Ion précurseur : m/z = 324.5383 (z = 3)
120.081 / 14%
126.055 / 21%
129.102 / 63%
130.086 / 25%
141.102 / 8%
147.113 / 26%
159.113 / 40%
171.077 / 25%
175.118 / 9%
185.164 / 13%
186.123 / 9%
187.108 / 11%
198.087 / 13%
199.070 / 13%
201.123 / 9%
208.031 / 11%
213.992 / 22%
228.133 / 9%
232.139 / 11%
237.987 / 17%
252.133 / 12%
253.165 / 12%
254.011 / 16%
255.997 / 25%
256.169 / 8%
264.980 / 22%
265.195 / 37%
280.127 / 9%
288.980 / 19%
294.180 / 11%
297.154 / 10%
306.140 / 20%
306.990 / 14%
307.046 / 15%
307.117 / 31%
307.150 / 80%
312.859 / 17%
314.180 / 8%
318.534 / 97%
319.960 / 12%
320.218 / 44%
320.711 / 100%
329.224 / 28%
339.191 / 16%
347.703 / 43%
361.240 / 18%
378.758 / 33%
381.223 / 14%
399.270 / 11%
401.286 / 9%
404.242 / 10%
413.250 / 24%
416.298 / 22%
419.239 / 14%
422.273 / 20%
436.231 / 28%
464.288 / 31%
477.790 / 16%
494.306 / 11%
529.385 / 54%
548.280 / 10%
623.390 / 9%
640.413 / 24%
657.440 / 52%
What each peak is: 147.113 y1 +K | 416.298 y3 +RL | 529.385 y4 +L | 265.195 y4++ | 657.440 y5 +Q | 329.224 y5++ | 378.758 y6++ +V | 422.273 y7++ +S | 413.250 b7++ | 129.102 y1-H2O | 130.086 y1-NH3 | 399.270 y3-NH3 | 640.413 y5-NH3 | 320.711 y5-NH3++ | 198.087 b2-H2O | 199.070 b2-NH3 | 297.154 b3-H2O | 347.703 b6-H2O++ | 404.242 b7-H2O++ | 318.534 precursor-H2O+++ | 159.113 int. SV-CO | 187.108 int. SV | 228.133 int. VQ
Candidates:
1) QSVQLRLK | confident, 99%
Chemical formula: C42H78N14O12
Error: +0.7 ppm
Intensity explained: 51%
Bond coverage: 6 of 7
Observed mass: 970.593 Da

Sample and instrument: The biological material was derived from Homo sapiens. The digestion used trypsin. Fragmentation was done with HCD.